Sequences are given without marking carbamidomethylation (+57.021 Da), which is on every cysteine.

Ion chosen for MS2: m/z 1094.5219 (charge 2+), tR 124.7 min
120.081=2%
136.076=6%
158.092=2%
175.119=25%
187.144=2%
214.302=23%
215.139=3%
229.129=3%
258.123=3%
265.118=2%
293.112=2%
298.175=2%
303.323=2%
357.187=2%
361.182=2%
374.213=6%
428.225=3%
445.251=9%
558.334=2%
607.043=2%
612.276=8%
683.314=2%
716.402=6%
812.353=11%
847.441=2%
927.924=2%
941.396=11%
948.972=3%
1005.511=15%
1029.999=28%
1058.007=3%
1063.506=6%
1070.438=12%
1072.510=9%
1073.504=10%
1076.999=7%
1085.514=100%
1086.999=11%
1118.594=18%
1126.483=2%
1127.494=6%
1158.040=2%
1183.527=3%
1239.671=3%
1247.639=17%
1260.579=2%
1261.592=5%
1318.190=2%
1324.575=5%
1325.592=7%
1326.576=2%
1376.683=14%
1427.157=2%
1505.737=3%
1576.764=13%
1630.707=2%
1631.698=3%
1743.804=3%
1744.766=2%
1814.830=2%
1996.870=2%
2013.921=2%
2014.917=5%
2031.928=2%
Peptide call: EYYRAEEELGTMSAIAGAAR
Confidence: 99%
Next best: n/a
Calculated monoisotopic mass: 2187.0266 Da
Precursor mass error: +1.2 ppm
Intensity explained: 73%
Cleavages seen: 14 of 19
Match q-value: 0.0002
Order not shown by the fragments: Y3-R4, G10-T11, S13-A14, G17-A19
Peak assignments:
175.119	y1
374.213	y4
445.251	y5
558.334	y6
716.402	y8
847.441	y9
1005.511	y11
1118.594	y12
1247.639	y13
1376.683	y14
1505.737	y15
1576.764	y16
1029.999	y19^2
293.112	b2
612.276	b4
683.314	b5
812.353	b6
941.396	b7
1070.438	b8
1183.527	b9
1630.707	b14
1743.804	b15
1814.830	b16
2013.921	b19
158.092	y1-NH3
229.129	y2-NH3
357.187	y4-NH3
428.225	y5-NH3
1324.575	b11-NH3
927.924	b17-NH3^2
1996.870	b19-NH3
265.118	a2
1085.514	prec-H2O^2
136.076	Y immonium
1631.698	b14+i
2014.917	b19+i

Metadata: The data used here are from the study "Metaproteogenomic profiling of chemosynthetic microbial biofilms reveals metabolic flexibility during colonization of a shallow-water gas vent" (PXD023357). Sample conditions: organism: microbial mat metagenome (Epsilon- and Gammaproteobacteria); material: filamentous microbial biofilm; setting: shallow-water marine gas vent, about 3 m depth; extract: total protein, Laemmli buffer and urea, in-gel trypsin digest; method: label-free nanoLC-MS/MS, C18, Q Exactive HF, data-dependent acquisition. Proteins were digested with trypsin.